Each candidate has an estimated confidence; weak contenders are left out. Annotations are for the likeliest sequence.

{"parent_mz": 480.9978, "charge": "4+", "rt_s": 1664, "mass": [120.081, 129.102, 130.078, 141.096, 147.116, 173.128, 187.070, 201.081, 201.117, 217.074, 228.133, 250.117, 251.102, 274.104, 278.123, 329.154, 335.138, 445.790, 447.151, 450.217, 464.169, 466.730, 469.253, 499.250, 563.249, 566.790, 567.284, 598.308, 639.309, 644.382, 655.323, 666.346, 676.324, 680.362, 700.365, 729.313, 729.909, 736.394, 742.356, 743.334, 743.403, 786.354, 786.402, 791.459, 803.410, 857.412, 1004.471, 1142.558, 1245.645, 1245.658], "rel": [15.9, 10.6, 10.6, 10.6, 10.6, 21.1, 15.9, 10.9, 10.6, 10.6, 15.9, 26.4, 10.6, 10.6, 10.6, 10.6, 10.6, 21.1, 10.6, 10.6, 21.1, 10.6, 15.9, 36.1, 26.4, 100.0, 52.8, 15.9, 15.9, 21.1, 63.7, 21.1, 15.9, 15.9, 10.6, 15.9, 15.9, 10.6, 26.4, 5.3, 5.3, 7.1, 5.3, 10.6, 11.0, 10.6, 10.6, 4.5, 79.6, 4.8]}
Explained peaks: y1 +K 147.116, y5 666.346, y6 +H 803.410, y7++ +E 466.730, y9++ +SL 566.790, y10 +L 1245.645, b3 +NYG 335.138, b5 +EV 563.249, b6 +L 676.324, y1-H2O 129.102, b4-NH3 447.151, a2 250.117, immonium F 120.081
Top candidate: NYGEVLLSLEHFDKEK [99%]
Modified residues: none | Molecular formula: C87H133N21O28 | Mass error: -0.4 ppm | Explained intensity: 38% | Bonds covered: 8 of 15 | Measured neutral mass: 1919.962 Da

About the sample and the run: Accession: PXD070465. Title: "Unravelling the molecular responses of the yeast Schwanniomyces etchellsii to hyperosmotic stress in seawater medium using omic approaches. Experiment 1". The digest was prepared with trypsin. The experiment used TripleTOF 6600+ as its mass spectrometer.